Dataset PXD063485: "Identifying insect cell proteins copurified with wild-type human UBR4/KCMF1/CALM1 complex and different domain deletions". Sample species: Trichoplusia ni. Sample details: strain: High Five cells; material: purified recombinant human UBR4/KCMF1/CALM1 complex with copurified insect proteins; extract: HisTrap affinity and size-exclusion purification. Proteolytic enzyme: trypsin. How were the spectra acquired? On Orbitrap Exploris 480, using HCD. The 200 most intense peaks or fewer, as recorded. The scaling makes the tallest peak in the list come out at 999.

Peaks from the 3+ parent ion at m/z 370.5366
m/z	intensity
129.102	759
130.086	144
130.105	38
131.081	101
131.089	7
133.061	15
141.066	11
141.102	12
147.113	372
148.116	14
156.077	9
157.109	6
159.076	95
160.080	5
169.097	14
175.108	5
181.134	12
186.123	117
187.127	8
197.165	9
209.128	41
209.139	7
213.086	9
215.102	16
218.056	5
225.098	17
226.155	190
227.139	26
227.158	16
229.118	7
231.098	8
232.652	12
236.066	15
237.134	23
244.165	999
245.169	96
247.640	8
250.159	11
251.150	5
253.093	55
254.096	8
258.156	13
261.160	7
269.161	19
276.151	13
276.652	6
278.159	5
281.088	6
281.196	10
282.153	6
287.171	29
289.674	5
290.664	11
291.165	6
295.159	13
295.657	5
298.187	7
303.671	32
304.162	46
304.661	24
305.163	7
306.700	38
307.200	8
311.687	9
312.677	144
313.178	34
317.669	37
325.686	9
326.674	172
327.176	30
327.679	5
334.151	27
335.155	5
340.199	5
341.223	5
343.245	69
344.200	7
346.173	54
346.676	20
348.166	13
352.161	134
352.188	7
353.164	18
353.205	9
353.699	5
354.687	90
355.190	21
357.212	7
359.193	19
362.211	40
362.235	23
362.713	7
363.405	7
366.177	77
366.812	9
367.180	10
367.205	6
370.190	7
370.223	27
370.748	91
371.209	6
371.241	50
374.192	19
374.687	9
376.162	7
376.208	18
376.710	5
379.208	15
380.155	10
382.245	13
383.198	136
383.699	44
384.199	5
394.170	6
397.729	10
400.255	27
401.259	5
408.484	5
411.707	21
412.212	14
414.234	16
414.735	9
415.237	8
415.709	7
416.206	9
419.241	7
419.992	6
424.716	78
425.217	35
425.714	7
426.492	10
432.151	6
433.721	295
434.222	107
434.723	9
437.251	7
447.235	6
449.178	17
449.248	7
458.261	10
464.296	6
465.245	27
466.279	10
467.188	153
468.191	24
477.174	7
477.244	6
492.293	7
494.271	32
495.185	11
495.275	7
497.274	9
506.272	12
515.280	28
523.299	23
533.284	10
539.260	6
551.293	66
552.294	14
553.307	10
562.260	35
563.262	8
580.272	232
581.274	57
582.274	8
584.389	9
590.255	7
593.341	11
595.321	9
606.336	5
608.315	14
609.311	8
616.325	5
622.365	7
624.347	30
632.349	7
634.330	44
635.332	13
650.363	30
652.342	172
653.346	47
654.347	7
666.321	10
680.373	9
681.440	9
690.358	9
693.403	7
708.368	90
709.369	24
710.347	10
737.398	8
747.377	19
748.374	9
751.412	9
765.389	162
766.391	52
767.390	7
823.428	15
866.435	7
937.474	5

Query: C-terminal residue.
K = lysine.

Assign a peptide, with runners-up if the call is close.
TGKIDHVDPK, confident, 99%

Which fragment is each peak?
244.165 [y2]; 129.102 [y1-H2O]; 147.113 [y1]; 433.721 [b8++]; 226.155 [y2-H2O]; 652.342 [b6]; 326.674 [b6++]; 467.188 [int DHVD]; 130.086 [y1-NH3]; 352.161 [int DHV]; 186.123 [int GK]; 434.222 [b8++ 13C]; 131.081 [a2]; 245.169 [y2 13C]; 159.076 [b2]; 424.716 [b8-H2O++]; 366.177 [int IDH]; 253.093 [int DH]; 653.346 [b6 13C]; 634.330 [b6-H2O]; 130.105 [y1-H2O 13C]; 317.669 [b6-H2O++]; 425.217 [b8-H2O++ 13C]; 494.271 [int KIDH]; 624.347 [a6]; 327.176 [b6++ 13C]; 287.171 [b3]; 515.280 [b5]; 465.245 [int IDHV]; 400.255 [b4]; 227.139 [y2-NH3]; 468.191 [int DHVD 13C]; 237.134 [int HV]; 269.161 [b3-H2O]; 359.193 [y3]; 376.208 [b7++]; 353.164 [int DHV 13C]; 225.098 [int DH-CO]; 414.234 [int GKID]; 215.102 [int VD]; 227.158 [y2-H2O 13C]; 823.428 [y7]; 148.116 [y1 13C]; 635.332 [b6-H2O 13C]; 382.245 [b4-H2O]; 141.066 [b2-H2O]; 710.347 [y6]; 458.261 [y4]; 367.180 [int IDH 13C]; 751.412 [b7]; 213.086 [int DP]; 497.274 [b5-H2O]; 595.321 [y5]; 434.723 [b8++ 13C2]; 254.096 [int DH 13C]; 415.237 [int GKID 13C]; 187.127 [int GK 13C]; 209.139 [int HV-CO]; 357.212 [int KID]; 425.714 [b8-H2O++ 13C2]; 654.347 [b6 13C2]; 229.118 [int ID]; 866.435 [b8]; 131.089 [y1-NH3 13C]; 495.275 [int KIDH 13C]; 367.205 [b7-H2O++]; 327.679 [b6++ 13C2]; 160.080 [b2 13C]; 401.259 [b4 13C]; 376.710 [b7++ 13C]

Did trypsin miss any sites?
1, located after K3.

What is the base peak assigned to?
m/z 244.165 = y2; the last 2 residues (PK), charge 1+.